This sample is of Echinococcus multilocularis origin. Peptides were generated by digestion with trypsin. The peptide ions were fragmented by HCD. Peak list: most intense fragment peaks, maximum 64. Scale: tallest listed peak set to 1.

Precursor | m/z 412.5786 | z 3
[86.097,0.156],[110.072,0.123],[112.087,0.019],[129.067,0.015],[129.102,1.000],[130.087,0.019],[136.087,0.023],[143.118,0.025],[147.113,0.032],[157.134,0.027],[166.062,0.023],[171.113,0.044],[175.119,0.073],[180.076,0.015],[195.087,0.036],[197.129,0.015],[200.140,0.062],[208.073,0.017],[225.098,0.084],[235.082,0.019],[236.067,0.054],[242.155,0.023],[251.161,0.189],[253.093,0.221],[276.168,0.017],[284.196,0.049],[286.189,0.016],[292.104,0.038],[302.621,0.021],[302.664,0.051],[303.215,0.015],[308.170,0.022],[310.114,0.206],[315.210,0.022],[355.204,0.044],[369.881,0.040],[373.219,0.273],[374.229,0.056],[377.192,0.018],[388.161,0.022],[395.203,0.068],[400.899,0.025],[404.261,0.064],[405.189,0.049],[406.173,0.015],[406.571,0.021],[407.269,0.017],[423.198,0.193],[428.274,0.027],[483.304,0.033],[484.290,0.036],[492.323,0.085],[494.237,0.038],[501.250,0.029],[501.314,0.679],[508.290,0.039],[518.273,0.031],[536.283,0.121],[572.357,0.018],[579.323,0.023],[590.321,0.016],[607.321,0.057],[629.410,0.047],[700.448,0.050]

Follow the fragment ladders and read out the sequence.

At charge 3+, a precursor m/z of 412.5786 gives a neutral mass of 1234.714 Da.

We read the y series from the C-terminus, starting from water plus a proton (19.018):
y1 147.113: +128.095 = K
y2 303.215: +156.102 = R
y3 404.261: +101.046 = T
y4 501.314: +97.053 = P
y5 629.410: +128.096 = K
y6 700.448: +71.038 = A
From the final y ion to the full peptide (MH+): 535.27 = a gap that this step does not resolve

From a start of one proton (1.007), the b ions read from the N-terminal end:
b2 253.093: +252.086 = perhaps D + H (order unknown)
b3 310.114: +57.021 = G
b4 423.198: +113.084 = L/I
b5 536.283: +113.085 = L/I
b6 607.321: +71.038 = A

Together the steps give (252.086 Da)GLLAKPTRK, with each open stretch written as its mass. Mass does not tell L from I, so L stands for either.

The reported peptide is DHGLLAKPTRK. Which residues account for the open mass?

The gap of 252.086 is DH, calculated 252.086.
Whole peptide: calculated 1234.715 Da, measured 1234.714.

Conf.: 0.99
Ion assignments: {"y1-H2O": 129.102, "y4": 501.314, "b2": 253.093, "b3": 310.114, "b4": 423.198, "y4²⁺": 251.161, "L/I immonium": 86.097, "H immonium": 110.072, "b5": 536.283, "y9²⁺": 492.323, "a2": 225.098, "a4": 395.203, "y3": 404.261, "internal-AK": 200.140, "b6": 607.321, "y6": 700.448, "internal-GLL": 284.196, "b4-H2O": 405.189, "y5": 629.410, "internal-GL": 171.113, "a5": 508.290, "b3-H2O": 292.104, "internal-HG": 195.087, "y4-NH3": 484.290, "y4-H2O": 483.304, "y1": 147.113, "b5-H2O": 518.273, "internal-GL-CO": 143.118, "y4-H2O²⁺": 242.155, "a6": 579.323, "internal-HGL": 308.170, "y5²⁺": 315.210, "parent-H2O³⁺": 406.571, "b2-H2O": 235.082, "R-NH3 immonium": 112.087, "y1-NH3": 130.087, "y7²⁺": 407.269, "y2-NH3": 286.189, "y2": 303.215}